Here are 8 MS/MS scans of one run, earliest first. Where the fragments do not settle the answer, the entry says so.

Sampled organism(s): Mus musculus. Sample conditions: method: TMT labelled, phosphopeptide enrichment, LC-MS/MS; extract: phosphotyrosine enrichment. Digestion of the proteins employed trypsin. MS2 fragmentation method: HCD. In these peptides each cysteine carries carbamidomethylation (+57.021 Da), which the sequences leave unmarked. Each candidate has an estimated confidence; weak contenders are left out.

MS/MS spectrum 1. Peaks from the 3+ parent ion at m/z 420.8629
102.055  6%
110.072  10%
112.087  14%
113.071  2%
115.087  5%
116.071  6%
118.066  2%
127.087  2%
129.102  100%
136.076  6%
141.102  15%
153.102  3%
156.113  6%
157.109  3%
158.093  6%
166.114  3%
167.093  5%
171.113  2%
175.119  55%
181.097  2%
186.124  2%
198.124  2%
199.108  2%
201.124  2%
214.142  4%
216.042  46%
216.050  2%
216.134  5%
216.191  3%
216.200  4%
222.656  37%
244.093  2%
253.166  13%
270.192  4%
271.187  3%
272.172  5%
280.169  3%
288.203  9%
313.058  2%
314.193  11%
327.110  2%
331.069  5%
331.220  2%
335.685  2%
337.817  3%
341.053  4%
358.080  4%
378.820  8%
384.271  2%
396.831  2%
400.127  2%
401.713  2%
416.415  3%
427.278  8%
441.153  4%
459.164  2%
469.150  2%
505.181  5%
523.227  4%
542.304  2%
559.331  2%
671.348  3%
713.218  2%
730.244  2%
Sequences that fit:
1. SKY[Phospho]NEDIRR (99%)
Peak annotations:
102.055  6% <imm E>
110.072  10% <unassigned>
112.087  14% <imm R-NH3>
113.071  2% <unassigned>
115.087  5% <unassigned>
116.071  6% <unassigned>
118.066  2% <unassigned>
127.087  2% <unassigned>
129.102  100% <unassigned>
136.076  6% <imm Y>
141.102  15% <unassigned>
153.102  3% <unassigned>
156.113  6% <unassigned>
157.109  3% <y(1)-H2O>
158.093  6% <y(1)-NH3>
166.114  3% <y(2)^2>
167.093  5% <unassigned>
171.113  2% <unassigned>
175.119  55% <y(1)>
181.097  2% <unassigned>
186.124  2% <unassigned>
198.124  2% <b(2)-H2O>
199.108  2% <b(2)-NH3>
201.124  2% <unassigned>
214.142  4% <y(3)-NH3^2>
216.042  46% <imm Y(ph)>
216.050  2% <unassigned>
216.134  5% <b(2)>
216.191  3% <unassigned>
216.200  4% <unassigned>
222.656  37% <y(3)^2>
244.093  2% <unassigned>
253.166  13% <unassigned>
270.192  4% <unassigned>
271.187  3% <unassigned>
272.172  5% <unassigned>
280.169  3% <y(4)^2>
288.203  9% <unassigned>
313.058  2% <unassigned>
314.193  11% <y(2)-NH3>
327.110  2% <unassigned>
331.069  5% <unassigned>
331.220  2% <y(2)>
335.685  2% <y(5)-H2O^2>
337.817  3% <unassigned>
341.053  4% <unassigned>
358.080  4% <unassigned>
378.820  8% <unassigned>
384.271  2% <unassigned>
396.831  2% <unassigned>
400.127  2% <unassigned>
401.713  2% <y(6)^2>
416.415  3% <unassigned>
427.278  8% <y(3)-NH3>
441.153  4% <b(3)-H2O>
459.164  2% <b(3)>
469.150  2% <unassigned>
505.181  5% <unassigned>
523.227  4% <y(7)^2>
542.304  2% <y(4)-NH3>
559.331  2% <y(4)>
671.348  3% <y(5)-NH3>
713.218  2% <unassigned>
730.244  2% <unassigned>

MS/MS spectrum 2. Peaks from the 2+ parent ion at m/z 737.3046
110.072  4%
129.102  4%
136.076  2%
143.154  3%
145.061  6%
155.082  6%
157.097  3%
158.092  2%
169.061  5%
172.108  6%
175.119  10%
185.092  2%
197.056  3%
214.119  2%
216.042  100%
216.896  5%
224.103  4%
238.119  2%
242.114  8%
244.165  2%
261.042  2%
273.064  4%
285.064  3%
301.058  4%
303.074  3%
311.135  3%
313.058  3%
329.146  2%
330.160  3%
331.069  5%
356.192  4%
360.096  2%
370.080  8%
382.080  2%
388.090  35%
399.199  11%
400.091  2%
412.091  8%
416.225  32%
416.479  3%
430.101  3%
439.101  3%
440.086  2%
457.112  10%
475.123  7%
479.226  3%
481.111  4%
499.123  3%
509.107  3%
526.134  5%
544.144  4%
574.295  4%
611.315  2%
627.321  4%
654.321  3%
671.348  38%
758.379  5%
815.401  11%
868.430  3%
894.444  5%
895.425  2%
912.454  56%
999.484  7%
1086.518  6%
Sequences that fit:
1. SGY[Phospho]SSPGSPGTPGSR (99%)
Peak annotations:
110.072  4% <unassigned>
129.102  4% <unassigned>
136.076  2% <imm Y>
143.154  3% <unassigned>
145.061  6% <b(2)>
155.082  6% <internal PG>
157.097  3% <internal SP-CO>
158.092  2% <y(1)-NH3>
169.061  5% <unassigned>
172.108  6% <unassigned>
175.119  10% <y(1)>
185.092  2% <internal SP>
197.056  3% <unassigned>
214.119  2% <unassigned>
216.042  100% <imm Y(ph)>
216.896  5% <unassigned>
224.103  4% <internal SPG-H2O>
238.119  2% <unassigned>
242.114  8% <internal SPG>
244.165  2% <unassigned>
261.042  2% <unassigned>
273.064  4% <internal GY[Phospho]-CO>
285.064  3% <unassigned>
301.058  4% <internal GY[Phospho]>
303.074  3% <internal Y[Phospho]S-CO>
311.135  3% <unassigned>
313.058  3% <internal Y[Phospho]S-H2O>
329.146  2% <internal SSPG>
330.160  3% <unassigned>
331.069  5% <internal Y[Phospho]S>
356.192  4% <unassigned>
360.096  2% <a(3)>
370.080  8% <b(3)-H2O>
382.080  2% <unassigned>
388.090  35% <b(3)>
399.199  11% <y(4)-NH3>
400.091  2% <unassigned>
412.091  8% <unassigned>
416.225  32% <y(4)>
416.479  3% <unassigned>
430.101  3% <unassigned>
439.101  3% <unassigned>
440.086  2% <unassigned>
457.112  10% <b(4)-H2O>
475.123  7% <b(4)>
479.226  3% <unassigned>
481.111  4% <unassigned>
499.123  3% <unassigned>
509.107  3% <unassigned>
526.134  5% <unassigned>
544.144  4% <b(5)-H2O>
574.295  4% <y(6)>
611.315  2% <unassigned>
627.321  4% <unassigned>
654.321  3% <y(7)-NH3>
671.348  38% <y(7)>
758.379  5% <y(8)>
815.401  11% <y(9)>
868.430  3% <unassigned>
894.444  5% <y(10)-H2O>
895.425  2% <y(10)-NH3>
912.454  56% <y(10)>
999.484  7% <y(11)>
1086.518  6% <y(12)>

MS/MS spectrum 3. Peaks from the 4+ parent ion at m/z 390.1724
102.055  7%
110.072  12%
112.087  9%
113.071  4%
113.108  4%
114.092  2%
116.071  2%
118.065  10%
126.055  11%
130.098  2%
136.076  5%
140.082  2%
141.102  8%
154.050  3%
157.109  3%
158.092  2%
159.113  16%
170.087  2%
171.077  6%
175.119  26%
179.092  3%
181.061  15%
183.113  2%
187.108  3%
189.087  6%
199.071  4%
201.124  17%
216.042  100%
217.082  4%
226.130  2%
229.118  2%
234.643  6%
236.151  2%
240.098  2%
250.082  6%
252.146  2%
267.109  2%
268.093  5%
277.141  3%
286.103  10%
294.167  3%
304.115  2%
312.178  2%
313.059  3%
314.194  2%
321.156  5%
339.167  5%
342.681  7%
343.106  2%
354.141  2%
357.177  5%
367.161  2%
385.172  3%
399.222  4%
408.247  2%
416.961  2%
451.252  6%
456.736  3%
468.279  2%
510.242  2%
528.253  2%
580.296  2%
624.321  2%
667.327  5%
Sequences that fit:
1. ESSVY[Phospho]DISEHRR (90%)
2. ESS[Phospho]VYDISEHRR (5%)
Positional isomers that this scan does not fully resolve.
Peak annotations for the first candidate:
102.055  7% <a(1)>
110.072  12% <imm H>
112.087  9% <imm R-NH3>
113.071  4% <unassigned>
113.108  4% <unassigned>
114.092  2% <unassigned>
116.071  2% <unassigned>
118.065  10% <unassigned>
126.055  11% <unassigned>
130.098  2% <unassigned>
136.076  5% <imm Y>
140.082  2% <unassigned>
141.102  8% <unassigned>
154.050  3% <unassigned>
157.109  3% <y(1)-H2O>
158.092  2% <y(1)-NH3>
159.113  16% <unassigned>
170.087  2% <unassigned>
171.077  6% <unassigned>
175.119  26% <y(1)>
179.092  3% <unassigned>
181.061  15% <unassigned>
183.113  2% <unassigned>
187.108  3% <unassigned>
189.087  6% <a(2)>
199.071  4% <b(2)-H2O>
201.124  17% <unassigned>
216.042  100% <imm Y(ph)>
217.082  4% <b(2)>
226.130  2% <y(3)-NH3^2>
229.118  2% <unassigned>
234.643  6% <y(3)^2>
236.151  2% <unassigned>
240.098  2% <unassigned>
250.082  6% <unassigned>
252.146  2% <unassigned>
267.109  2% <unassigned>
268.093  5% <unassigned>
277.141  3% <unassigned>
286.103  10% <b(3)-H2O>
294.167  3% <unassigned>
304.115  2% <b(3)>
312.178  2% <unassigned>
313.059  3% <unassigned>
314.194  2% <y(2)-NH3>
321.156  5% <unassigned>
339.167  5% <unassigned>
342.681  7% <y(5)^2>
343.106  2% <unassigned>
354.141  2% <internal SEH>
357.177  5% <unassigned>
367.161  2% <unassigned>
385.172  3% <b(4)-H2O>
399.222  4% <y(6)^2>
408.247  2% <unassigned>
416.961  2% <unassigned>
451.252  6% <y(3)-NH3>
456.736  3% <y(7)^2>
468.279  2% <y(3)>
510.242  2% <internal SEHR>
528.253  2% <unassigned>
580.296  2% <y(4)-NH3>
624.321  2% <unassigned>
667.327  5% <y(5)-NH3>

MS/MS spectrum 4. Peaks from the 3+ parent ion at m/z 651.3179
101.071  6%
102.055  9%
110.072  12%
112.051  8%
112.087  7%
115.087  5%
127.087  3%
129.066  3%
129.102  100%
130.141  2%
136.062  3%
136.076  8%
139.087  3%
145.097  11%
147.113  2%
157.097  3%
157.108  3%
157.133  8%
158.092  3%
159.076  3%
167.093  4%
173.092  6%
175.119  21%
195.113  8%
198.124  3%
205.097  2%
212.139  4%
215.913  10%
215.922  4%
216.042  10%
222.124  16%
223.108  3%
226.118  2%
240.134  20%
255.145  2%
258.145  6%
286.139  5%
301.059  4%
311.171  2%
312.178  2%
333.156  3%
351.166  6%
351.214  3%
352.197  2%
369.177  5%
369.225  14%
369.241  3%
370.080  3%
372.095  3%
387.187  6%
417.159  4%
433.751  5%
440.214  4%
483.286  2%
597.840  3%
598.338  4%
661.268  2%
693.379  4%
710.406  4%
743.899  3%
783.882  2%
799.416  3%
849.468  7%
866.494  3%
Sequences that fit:
1. EKEAGY[Phospho]SAAVGVGQRPPR (90%)
Peak annotations:
101.071  6% <imm Q>
102.055  9% <a(1)>
110.072  12% <unassigned>
112.051  8% <unassigned>
112.087  7% <imm R-NH3>
115.087  5% <unassigned>
127.087  3% <unassigned>
129.066  3% <unassigned>
129.102  100% <unassigned>
130.141  2% <unassigned>
136.062  3% <unassigned>
136.076  8% <imm Y>
139.087  3% <unassigned>
145.097  11% <unassigned>
147.113  2% <unassigned>
157.097  3% <unassigned>
157.108  3% <y(1)-H2O>
157.133  8% <unassigned>
158.092  3% <y(1)-NH3>
159.076  3% <unassigned>
167.093  4% <unassigned>
173.092  6% <unassigned>
175.119  21% <y(1)>
195.113  8% <unassigned>
198.124  3% <unassigned>
205.097  2% <unassigned>
212.139  4% <unassigned>
215.913  10% <unassigned>
215.922  4% <unassigned>
216.042  10% <imm Y(ph)>
222.124  16% <unassigned>
223.108  3% <unassigned>
226.118  2% <unassigned>
240.134  20% <b(2)-H2O>
255.145  2% <y(2)-NH3>
258.145  6% <b(2)>
286.139  5% <unassigned>
301.059  4% <unassigned>
311.171  2% <unassigned>
312.178  2% <unassigned>
333.156  3% <unassigned>
351.166  6% <unassigned>
351.214  3% <y(3)-H2O>
352.197  2% <y(3)-NH3>
369.177  5% <b(3)-H2O>
369.225  14% <y(3)>
369.241  3% <unassigned>
370.080  3% <unassigned>
372.095  3% <internal AGY[Phospho]>
387.187  6% <b(3)>
417.159  4% <unassigned>
433.751  5% <y(8)^2>
440.214  4% <b(4)-H2O>
483.286  2% <y(9)^2>
597.840  3% <y(12)^2>
598.338  4% <unassigned>
661.268  2% <unassigned>
693.379  4% <y(6)-NH3>
710.406  4% <y(6)>
743.899  3% <unassigned>
783.882  2% <unassigned>
799.416  3% <unassigned>
849.468  7% <y(8)-NH3>
866.494  3% <y(8)>

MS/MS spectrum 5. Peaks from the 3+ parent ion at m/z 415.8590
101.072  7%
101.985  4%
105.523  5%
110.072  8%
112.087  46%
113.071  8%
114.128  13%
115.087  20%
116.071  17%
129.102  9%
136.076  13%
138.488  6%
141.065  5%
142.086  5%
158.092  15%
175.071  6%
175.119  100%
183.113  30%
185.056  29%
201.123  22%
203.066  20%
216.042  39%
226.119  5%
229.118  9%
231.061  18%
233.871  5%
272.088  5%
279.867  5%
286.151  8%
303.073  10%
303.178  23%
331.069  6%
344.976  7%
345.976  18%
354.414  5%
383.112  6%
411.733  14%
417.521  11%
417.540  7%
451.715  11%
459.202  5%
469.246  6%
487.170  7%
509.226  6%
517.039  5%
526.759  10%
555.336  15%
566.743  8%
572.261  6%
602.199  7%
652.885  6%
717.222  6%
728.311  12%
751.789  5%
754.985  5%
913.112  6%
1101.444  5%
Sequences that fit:
1. LDDSY[Phospho]RLQR (98%)
Peak annotations:
101.072  7% <imm Q>
101.985  4% <unassigned>
105.523  5% <unassigned>
110.072  8% <unassigned>
112.087  46% <imm R-NH3>
113.071  8% <unassigned>
114.128  13% <unassigned>
115.087  20% <unassigned>
116.071  17% <unassigned>
129.102  9% <unassigned>
136.076  13% <imm Y>
138.488  6% <unassigned>
141.065  5% <unassigned>
142.086  5% <unassigned>
158.092  15% <y(1)-NH3>
175.071  6% <unassigned>
175.119  100% <y(1)>
183.113  30% <unassigned>
185.056  29% <unassigned>
201.123  22% <a(2)>
203.066  20% <unassigned>
216.042  39% <imm Y(ph)>
226.119  5% <unassigned>
229.118  9% <b(2)>
231.061  18% <unassigned>
233.871  5% <unassigned>
272.088  5% <unassigned>
279.867  5% <unassigned>
286.151  8% <y(2)-NH3>
303.073  10% <unassigned>
303.178  23% <y(2)>
331.069  6% <unassigned>
344.976  7% <unassigned>
345.976  18% <unassigned>
354.414  5% <unassigned>
383.112  6% <unassigned>
411.733  14% <unassigned>
417.521  11% <unassigned>
417.540  7% <unassigned>
451.715  11% <y(6)^2>
459.202  5% <unassigned>
469.246  6% <unassigned>
487.170  7% <internal SY[Phospho]R>
509.226  6% <y(7)^2>
517.039  5% <unassigned>
526.759  10% <unassigned>
555.336  15% <y(4)-NH3>
566.743  8% <y(8)^2>
572.261  6% <unassigned>
602.199  7% <internal DSY[Phospho]R>
652.885  6% <unassigned>
717.222  6% <unassigned>
728.311  12% <unassigned>
751.789  5% <unassigned>
754.985  5% <unassigned>
913.112  6% <unassigned>
1101.444  5% <unassigned>

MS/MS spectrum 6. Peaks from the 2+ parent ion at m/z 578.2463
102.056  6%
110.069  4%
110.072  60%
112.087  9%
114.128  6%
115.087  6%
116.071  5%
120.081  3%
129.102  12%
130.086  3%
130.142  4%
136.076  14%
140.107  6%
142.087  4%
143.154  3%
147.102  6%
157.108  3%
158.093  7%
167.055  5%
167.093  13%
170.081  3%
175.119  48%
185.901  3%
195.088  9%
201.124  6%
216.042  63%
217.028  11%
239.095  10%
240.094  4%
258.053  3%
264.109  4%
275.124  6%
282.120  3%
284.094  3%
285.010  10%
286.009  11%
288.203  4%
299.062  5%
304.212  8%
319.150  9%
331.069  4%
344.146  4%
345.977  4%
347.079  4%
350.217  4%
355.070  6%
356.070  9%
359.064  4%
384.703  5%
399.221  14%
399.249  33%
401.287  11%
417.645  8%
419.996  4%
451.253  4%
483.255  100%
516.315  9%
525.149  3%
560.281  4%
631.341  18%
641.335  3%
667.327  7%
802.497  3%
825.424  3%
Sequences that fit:
1. Y[Phospho]SGHDDLIR (70%)
2. YS[Phospho]GHDDLIR (30%)
Positional isomers that this scan does not fully resolve.
Peak annotations for the first candidate:
102.056  6% <unassigned>
110.069  4% <unassigned>
110.072  60% <imm H>
112.087  9% <imm R-NH3>
114.128  6% <unassigned>
115.087  6% <unassigned>
116.071  5% <unassigned>
120.081  3% <unassigned>
129.102  12% <unassigned>
130.086  3% <unassigned>
130.142  4% <unassigned>
136.076  14% <imm Y>
140.107  6% <unassigned>
142.087  4% <unassigned>
143.154  3% <unassigned>
147.102  6% <unassigned>
157.108  3% <y(1)-H2O>
158.093  7% <y(1)-NH3>
167.055  5% <unassigned>
167.093  13% <unassigned>
170.081  3% <unassigned>
175.119  48% <y(1)>
185.901  3% <unassigned>
195.088  9% <unassigned>
201.124  6% <unassigned>
216.042  63% <a(1)>
217.028  11% <unassigned>
239.095  10% <unassigned>
240.094  4% <unassigned>
258.053  3% <unassigned>
264.109  4% <internal SGH-H2O>
275.124  6% <unassigned>
282.120  3% <internal SGH>
284.094  3% <unassigned>
285.010  10% <unassigned>
286.009  11% <unassigned>
288.203  4% <y(2)>
299.062  5% <unassigned>
304.212  8% <unassigned>
319.150  9% <unassigned>
331.069  4% <b(2)>
344.146  4% <internal DDL>
345.977  4% <unassigned>
347.079  4% <unassigned>
350.217  4% <unassigned>
355.070  6% <unassigned>
356.070  9% <unassigned>
359.064  4% <unassigned>
384.703  5% <y(6)^2>
399.221  14% <unassigned>
399.249  33% <unassigned>
401.287  11% <y(3)>
417.645  8% <unassigned>
419.996  4% <unassigned>
451.253  4% <unassigned>
483.255  100% <unassigned>
516.315  9% <y(4)>
525.149  3% <b(4)>
560.281  4% <unassigned>
631.341  18% <y(5)>
641.335  3% <unassigned>
667.327  7% <unassigned>
802.497  3% <unassigned>
825.424  3% <y(7)>

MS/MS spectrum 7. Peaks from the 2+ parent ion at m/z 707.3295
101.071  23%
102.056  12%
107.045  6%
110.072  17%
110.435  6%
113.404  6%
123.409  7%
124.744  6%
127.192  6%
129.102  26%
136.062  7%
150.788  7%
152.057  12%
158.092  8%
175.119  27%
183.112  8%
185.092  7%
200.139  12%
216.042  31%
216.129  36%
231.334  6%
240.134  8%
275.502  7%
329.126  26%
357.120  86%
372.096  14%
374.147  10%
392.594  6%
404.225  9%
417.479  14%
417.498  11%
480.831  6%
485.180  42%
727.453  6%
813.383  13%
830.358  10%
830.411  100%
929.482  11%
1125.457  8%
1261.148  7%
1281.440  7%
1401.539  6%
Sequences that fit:
1. LY[Phospho]QVPNSQAASR (90%)
Peak annotations:
101.071  23% <imm Q>
102.056  12% <unassigned>
107.045  6% <unassigned>
110.072  17% <unassigned>
110.435  6% <unassigned>
113.404  6% <unassigned>
123.409  7% <unassigned>
124.744  6% <unassigned>
127.192  6% <unassigned>
129.102  26% <unassigned>
136.062  7% <unassigned>
150.788  7% <unassigned>
152.057  12% <unassigned>
158.092  8% <y(1)-NH3>
175.119  27% <y(1)>
183.112  8% <unassigned>
185.092  7% <unassigned>
200.139  12% <unassigned>
216.042  31% <imm Y(ph)>
216.129  36% <unassigned>
231.334  6% <unassigned>
240.134  8% <unassigned>
275.502  7% <unassigned>
329.126  26% <a(2)>
357.120  86% <b(2)>
372.096  14% <internal Y[Phospho]Q>
374.147  10% <unassigned>
392.594  6% <unassigned>
404.225  9% <y(4)>
417.479  14% <unassigned>
417.498  11% <unassigned>
480.831  6% <unassigned>
485.180  42% <b(3)>
727.453  6% <unassigned>
813.383  13% <y(8)-NH3>
830.358  10% <unassigned>
830.411  100% <y(8)>
929.482  11% <y(9)>
1125.457  8% <unassigned>
1261.148  7% <unassigned>
1281.440  7% <unassigned>
1401.539  6% <unassigned>

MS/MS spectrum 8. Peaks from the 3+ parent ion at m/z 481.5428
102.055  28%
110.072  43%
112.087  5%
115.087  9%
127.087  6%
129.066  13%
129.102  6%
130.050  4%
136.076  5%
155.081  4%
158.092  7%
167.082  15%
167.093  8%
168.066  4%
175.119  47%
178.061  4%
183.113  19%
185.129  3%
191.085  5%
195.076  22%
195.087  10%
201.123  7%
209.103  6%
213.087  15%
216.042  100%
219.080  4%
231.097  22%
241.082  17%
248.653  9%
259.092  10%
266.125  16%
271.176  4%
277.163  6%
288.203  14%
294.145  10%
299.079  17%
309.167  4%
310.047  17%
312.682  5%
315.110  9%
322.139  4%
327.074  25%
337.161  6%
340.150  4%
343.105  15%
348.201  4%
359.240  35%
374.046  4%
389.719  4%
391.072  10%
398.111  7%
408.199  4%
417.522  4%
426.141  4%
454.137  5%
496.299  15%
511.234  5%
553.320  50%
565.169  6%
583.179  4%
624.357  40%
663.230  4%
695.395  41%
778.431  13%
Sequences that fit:
1. EEVY[Phospho]M[Oxidation]AAGHALR (99%)
Peak annotations:
102.055  28% <a(1)>
110.072  43% <imm H>
112.087  5% <imm R-NH3>
115.087  9% <unassigned>
127.087  6% <unassigned>
129.066  13% <internal AG>
129.102  6% <unassigned>
130.050  4% <unassigned>
136.076  5% <imm Y>
155.081  4% <unassigned>
158.092  7% <y(1)-NH3>
167.082  15% <unassigned>
167.093  8% <internal GH-CO>
168.066  4% <unassigned>
175.119  47% <y(1)>
178.061  4% <unassigned>
183.113  19% <unassigned>
185.129  3% <internal AL>
191.085  5% <internal M[Oxidation]A-CO>
195.076  22% <unassigned>
195.087  10% <internal GH>
201.123  7% <unassigned>
209.103  6% <internal HA>
213.087  15% <unassigned>
216.042  100% <imm Y(ph)>
219.080  4% <internal M[Oxidation]A>
231.097  22% <a(2)>
241.082  17% <b(2)-H2O>
248.653  9% <y(4)^2>
259.092  10% <b(2)>
266.125  16% <internal AGH>
271.176  4% <y(2)-NH3>
277.163  6% <y(5)^2>
288.203  14% <y(2)>
294.145  10% <unassigned>
299.079  17% <unassigned>
309.167  4% <unassigned>
310.047  17% <unassigned>
312.682  5% <y(6)^2>
315.110  9% <internal VY[Phospho]-CO>
322.139  4% <unassigned>
327.074  25% <unassigned>
337.161  6% <internal AAGH>
340.150  4% <b(3)-H2O>
343.105  15% <internal VY[Phospho]>
348.201  4% <y(7)^2>
359.240  35% <y(3)>
374.046  4% <unassigned>
389.719  4% <unassigned>
391.072  10% <internal Y[Phospho]M[Oxidation]>
398.111  7% <unassigned>
408.199  4% <unassigned>
417.522  4% <unassigned>
426.141  4% <unassigned>
454.137  5% <unassigned>
496.299  15% <y(4)>
511.234  5% <unassigned>
553.320  50% <y(5)>
565.169  6% <unassigned>
583.179  4% <b(4)-H2O>
624.357  40% <y(6)>
663.230  4% <unassigned>
695.395  41% <y(7)>
778.431  13% <y(8)-CH4SO>